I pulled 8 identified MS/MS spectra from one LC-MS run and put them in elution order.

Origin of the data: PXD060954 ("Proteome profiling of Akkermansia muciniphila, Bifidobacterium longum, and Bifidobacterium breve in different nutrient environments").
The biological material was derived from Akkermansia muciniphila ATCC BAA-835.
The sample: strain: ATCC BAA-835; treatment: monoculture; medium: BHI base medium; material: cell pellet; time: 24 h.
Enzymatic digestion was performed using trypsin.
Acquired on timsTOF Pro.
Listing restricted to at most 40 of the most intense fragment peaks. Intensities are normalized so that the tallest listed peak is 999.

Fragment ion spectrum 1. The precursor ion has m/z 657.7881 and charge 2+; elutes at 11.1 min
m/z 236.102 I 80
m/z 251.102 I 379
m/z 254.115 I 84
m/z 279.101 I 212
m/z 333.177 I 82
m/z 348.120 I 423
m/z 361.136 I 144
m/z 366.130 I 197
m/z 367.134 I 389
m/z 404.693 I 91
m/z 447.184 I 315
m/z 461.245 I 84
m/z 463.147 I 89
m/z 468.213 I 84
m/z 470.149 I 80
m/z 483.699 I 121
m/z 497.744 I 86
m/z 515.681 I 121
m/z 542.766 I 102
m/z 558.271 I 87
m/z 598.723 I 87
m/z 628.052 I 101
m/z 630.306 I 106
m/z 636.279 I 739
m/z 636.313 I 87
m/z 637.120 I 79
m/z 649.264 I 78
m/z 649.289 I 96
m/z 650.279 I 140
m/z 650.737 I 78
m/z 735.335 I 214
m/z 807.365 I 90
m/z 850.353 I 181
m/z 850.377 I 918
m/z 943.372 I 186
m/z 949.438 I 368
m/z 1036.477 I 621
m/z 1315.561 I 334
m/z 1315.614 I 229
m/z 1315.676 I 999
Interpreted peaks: y3 333.177 | y6 636.279 | y8 850.377 | y9 949.438 | y10 1036.477 | b2 279.101 | b3 366.130 | b3-H2O 348.120 | b4-H2O 447.184 | a2 251.102 | prec-NH3²⁺ 649.264 | STDG internal 361.136
Candidate: DYSVDVSTDGEK
Confidence: 90%
Modifications: none
Precursor mass error: -0.5 ppm
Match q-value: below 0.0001
Source protein: beta-galactosidase (Amuc_0824, B2UQC2)

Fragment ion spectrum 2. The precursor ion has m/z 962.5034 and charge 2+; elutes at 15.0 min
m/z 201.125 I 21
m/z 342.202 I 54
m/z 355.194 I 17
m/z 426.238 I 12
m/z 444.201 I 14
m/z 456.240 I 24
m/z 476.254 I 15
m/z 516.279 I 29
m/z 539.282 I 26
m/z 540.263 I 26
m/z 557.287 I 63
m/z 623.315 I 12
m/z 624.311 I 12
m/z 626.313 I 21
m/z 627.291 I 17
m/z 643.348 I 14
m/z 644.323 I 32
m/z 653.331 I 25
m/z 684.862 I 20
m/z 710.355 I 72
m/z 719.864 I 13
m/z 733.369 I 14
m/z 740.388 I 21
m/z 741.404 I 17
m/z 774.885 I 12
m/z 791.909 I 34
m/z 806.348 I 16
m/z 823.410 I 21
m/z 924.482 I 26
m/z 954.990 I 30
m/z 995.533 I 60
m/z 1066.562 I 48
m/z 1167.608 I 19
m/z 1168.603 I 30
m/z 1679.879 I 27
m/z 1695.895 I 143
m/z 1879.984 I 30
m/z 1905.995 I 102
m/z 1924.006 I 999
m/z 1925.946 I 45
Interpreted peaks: y5 516.279 | y6 653.331 | y7 710.355 | y9 924.482 | y10 995.533 | y11 1066.562 | y12 1167.608 | y16²⁺ 791.909 | y17 1695.895 | b3 342.202 | b4 456.240 | b5 557.287 | b6 644.323 | y3-NH3 355.194 | b5-H2O 539.282 | b5-NH3 540.263 | b6-H2O 626.313 | b6-NH3 627.291 | b7-NH3 740.388 | a2 201.125 | prec 1924.006
Candidate: EVLNTSLTAATIGHGSQPK
Confidence: 99%
Modifications: none
Precursor mass error: -7.2 ppm
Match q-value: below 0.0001
Source protein: Sulfatase (Amuc_0491, B2UNV9)

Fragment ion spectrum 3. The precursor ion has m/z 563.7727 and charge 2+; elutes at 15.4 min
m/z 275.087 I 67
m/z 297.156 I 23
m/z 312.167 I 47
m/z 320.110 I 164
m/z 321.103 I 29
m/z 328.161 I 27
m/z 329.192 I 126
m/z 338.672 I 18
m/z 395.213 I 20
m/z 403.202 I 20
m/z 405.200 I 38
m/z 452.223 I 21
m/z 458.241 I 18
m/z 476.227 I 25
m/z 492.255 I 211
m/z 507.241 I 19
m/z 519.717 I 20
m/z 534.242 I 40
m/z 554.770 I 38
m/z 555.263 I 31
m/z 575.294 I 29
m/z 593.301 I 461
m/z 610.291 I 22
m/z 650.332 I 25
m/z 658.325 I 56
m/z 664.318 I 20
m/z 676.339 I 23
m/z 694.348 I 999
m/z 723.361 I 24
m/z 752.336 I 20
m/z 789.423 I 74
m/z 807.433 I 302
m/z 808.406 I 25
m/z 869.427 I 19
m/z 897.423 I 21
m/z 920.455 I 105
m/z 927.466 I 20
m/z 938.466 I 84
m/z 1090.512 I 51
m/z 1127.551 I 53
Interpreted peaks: y3 329.192 | y4 492.255 | y5 593.301 | y5²⁺ 297.156 | y6 694.348 | y7 807.433 | y8 938.466 | b3 320.110 | b5 534.242 | y3-NH3 312.167 | y5-H2O 575.294 | y6-H2O 676.339 | y6-H2O²⁺ 338.672 | y7-H2O 789.423 | y7-H2O²⁺ 395.213 | y8-H2O 920.455 | prec-H2O²⁺ 554.770 | prec-NH3²⁺ 555.263
Candidate: GMMLTTYPGR
Confidence: 99%
Modifications: none
Precursor mass error: -0.2 ppm
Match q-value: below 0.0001
Source protein: Uncharacterized protein (Amuc_0174, B2ULX4)

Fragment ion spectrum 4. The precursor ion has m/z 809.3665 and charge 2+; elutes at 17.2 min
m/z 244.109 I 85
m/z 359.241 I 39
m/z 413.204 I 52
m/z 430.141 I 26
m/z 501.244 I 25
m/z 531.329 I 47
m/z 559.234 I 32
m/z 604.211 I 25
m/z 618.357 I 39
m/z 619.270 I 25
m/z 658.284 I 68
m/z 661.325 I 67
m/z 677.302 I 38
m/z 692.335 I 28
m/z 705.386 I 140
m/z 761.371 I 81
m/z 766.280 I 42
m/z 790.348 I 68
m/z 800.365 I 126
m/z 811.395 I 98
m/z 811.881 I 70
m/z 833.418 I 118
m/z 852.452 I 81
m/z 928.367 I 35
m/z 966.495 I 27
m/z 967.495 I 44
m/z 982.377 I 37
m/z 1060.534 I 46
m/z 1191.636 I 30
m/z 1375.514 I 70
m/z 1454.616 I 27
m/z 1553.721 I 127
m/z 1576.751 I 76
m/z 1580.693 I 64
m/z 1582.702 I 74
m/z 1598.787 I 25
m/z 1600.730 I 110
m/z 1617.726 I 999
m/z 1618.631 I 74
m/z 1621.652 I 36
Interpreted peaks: y3 359.241 | y5 531.329 | y6 618.357 | y7 705.386 | y8 852.452 | y9 966.495 | y13²⁺ 692.335 | b7 766.280 | b9-H2O 982.377 | prec-H2O²⁺ 800.365 | prec 1617.726
Candidate: M[Oxidation]SSGSWNFSSTAALR
Confidence: 99%
Modifications: oxidation on M1
Precursor mass error: -4.2 ppm
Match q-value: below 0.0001
Source protein: DUF6268 domain-containing protein (Amuc_1434, B2UKY3)

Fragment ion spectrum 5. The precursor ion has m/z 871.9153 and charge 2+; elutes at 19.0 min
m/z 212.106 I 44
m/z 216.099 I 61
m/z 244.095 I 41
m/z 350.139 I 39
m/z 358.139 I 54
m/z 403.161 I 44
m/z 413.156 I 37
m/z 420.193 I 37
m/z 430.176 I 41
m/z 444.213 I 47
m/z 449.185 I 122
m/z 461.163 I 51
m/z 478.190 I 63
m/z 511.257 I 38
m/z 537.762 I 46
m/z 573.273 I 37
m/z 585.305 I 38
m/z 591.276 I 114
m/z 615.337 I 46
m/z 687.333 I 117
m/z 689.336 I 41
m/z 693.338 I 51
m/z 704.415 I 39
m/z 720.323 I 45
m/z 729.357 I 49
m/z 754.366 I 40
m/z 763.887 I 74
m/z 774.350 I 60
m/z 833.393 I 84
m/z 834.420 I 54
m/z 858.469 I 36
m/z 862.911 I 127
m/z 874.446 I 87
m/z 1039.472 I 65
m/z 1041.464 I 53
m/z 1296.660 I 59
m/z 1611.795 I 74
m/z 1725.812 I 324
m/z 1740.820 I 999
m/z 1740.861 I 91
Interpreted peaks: y10 1039.472 | b2 216.099 | b4 478.190 | b5 591.276 | b7 833.393 | b4-NH3 461.163 | b5-H2O 573.273 | b6-NH3 687.333 | prec-H2O²⁺ 862.911
Candidate: QSFDIIEPSDAPSLSH
Confidence: 90%
Modifications: none
Precursor mass error: +0.1 ppm
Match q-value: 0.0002
Source protein: Sodium/hydrogen exchanger (Amuc_1278, B2URL8)

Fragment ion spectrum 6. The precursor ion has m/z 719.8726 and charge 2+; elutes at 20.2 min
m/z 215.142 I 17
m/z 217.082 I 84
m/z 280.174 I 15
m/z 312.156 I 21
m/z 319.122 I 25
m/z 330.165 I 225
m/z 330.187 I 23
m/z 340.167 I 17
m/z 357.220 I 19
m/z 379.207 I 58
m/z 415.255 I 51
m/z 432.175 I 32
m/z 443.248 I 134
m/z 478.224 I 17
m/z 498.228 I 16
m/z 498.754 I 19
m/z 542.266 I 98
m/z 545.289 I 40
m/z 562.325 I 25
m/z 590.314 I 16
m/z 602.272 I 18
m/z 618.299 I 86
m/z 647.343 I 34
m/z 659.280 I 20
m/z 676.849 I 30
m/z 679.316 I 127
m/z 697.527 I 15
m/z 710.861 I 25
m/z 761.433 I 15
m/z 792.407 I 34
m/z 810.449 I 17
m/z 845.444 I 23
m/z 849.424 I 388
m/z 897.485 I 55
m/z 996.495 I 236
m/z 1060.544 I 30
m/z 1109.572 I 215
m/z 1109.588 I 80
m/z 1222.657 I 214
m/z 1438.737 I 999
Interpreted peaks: y3 379.207 | y4 542.266 | y5 679.316 | y6 792.407 | y7 849.424 | y8 996.495 | y8²⁺ 498.754 | y9 1109.588 | y10 1222.657 | b2 217.082 | b3 330.165 | b4 443.248 | b5 590.314 | b6 647.343 | b8 897.485 | b9 1060.544 | b3-H2O 312.156 | a4 415.255 | a5 562.325 | prec-H2O²⁺ 710.861 | prec 1438.737
Candidate: SELLFGLHYMTK
Confidence: 99%
Modifications: none
Precursor mass error: -1.4 ppm
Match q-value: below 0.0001
Source protein: Lipid A deacylase LpxR family protein (Amuc_0823, B2UQC1)

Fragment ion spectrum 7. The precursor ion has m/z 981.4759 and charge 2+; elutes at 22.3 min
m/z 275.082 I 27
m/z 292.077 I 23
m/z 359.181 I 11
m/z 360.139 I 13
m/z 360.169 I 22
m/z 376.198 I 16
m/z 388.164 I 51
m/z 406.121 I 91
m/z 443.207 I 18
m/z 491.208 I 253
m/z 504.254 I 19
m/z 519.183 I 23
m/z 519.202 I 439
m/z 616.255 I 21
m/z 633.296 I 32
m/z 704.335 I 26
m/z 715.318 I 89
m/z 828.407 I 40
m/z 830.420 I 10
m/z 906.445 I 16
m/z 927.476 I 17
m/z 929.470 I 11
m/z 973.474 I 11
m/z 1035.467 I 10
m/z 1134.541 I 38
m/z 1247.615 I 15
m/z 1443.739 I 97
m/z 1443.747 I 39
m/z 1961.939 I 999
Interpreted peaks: y4 504.254 | y5 633.296 | y6 704.335 | y9 1035.467 | y10 1134.541 | y11 1247.615 | y13 1443.747 | b2 292.077 | b4 406.121 | b5 519.202 | b6 616.255 | b7 715.318 | b8 828.407 | b9 927.476 | a5 491.208 | prec 1961.939 | C[Carbamidomethyl]GGI internal 388.164
Candidate: MC[Carbamidomethyl]GGIPVIVETTAENGWK
Confidence: 99%
Modifications: carbamidomethylation on C2
Precursor mass error: -0.7 ppm
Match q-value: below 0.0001
Source protein: Aminotransferase (Amuc_1589, B2ULM2)

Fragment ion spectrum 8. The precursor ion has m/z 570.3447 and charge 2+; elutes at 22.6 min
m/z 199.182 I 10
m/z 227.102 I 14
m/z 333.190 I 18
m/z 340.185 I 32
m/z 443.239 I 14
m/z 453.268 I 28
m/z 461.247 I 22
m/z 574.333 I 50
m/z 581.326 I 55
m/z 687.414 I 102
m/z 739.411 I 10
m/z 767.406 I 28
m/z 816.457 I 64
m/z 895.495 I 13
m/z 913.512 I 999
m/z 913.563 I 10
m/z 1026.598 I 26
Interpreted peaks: y2 333.190 | y3 461.247 | y4 574.333 | y5 687.414 | y6 816.457 | y7 913.512 | y8 1026.598 | b4 453.268 | y3-H2O 443.239 | y7-H2O 895.495 | a2 199.182 | PE internal 227.102 | IPE internal 340.185 | PEILQ internal 581.326 | PEILQW internal 767.406
Candidate: IIPEILQWK
Confidence: 99%
Modifications: none
Precursor mass error: -0.2 ppm
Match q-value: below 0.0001
Source protein: Beta-hexosaminidase Amuc_2136 (Amuc_2136, B2UPR7)